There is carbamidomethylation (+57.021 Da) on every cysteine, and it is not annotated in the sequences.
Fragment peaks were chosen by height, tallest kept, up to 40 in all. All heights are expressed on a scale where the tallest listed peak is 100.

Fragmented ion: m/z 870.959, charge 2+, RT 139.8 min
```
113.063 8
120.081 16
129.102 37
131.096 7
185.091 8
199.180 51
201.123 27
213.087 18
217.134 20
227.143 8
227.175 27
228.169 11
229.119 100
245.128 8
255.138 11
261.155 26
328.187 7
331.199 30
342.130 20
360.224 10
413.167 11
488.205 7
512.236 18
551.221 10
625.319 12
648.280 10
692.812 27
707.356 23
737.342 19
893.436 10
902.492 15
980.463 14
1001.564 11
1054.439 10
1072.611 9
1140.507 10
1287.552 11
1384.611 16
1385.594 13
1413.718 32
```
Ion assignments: y2 +KN = 261.16 | y3 +V = 360.22 | y8 = 902.49 | y9 +V = 1001.56 | y10 +A = 1072.61 | y13 +PDE = 1413.72 | y13 2+ = 707.36 | b2 +VE = 229.12 | b3 +V = 328.19 | a2 = 201.12 | internal PDE = 342.13 | internal PDEA = 413.17 | internal PDEAV = 512.24 | internal PDEAVL = 625.32
Peptide call: VEVPDEAVLDNTVVKN
Confidence in the match: 90%
Other contenders: nothing close
PTMs: none
Calculated monoisotopic mass: 1739.8941 Da
Bond coverage: 7 of 15
Protein match: UTP--glucose-1-phosphate uridylyltransferase (LOC112290168, A0A2K1L6A2)
Location: 459-474
Residues the ladder does not order: V1-E2, P4-E6, L9-V13, K15-N16

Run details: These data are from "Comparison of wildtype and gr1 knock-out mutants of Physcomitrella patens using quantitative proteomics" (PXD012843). Sample source (organism): Physcomitrium patens. Experimental condition: material: protonema; treatment: high light; time: 1 h; mixed genotypes: wild type background (plastid roGFP2 sensor line) and gr1 knockout. Cleaved with trypsin. Note that the data were acquired on Q Exactive with HCD fragmentation.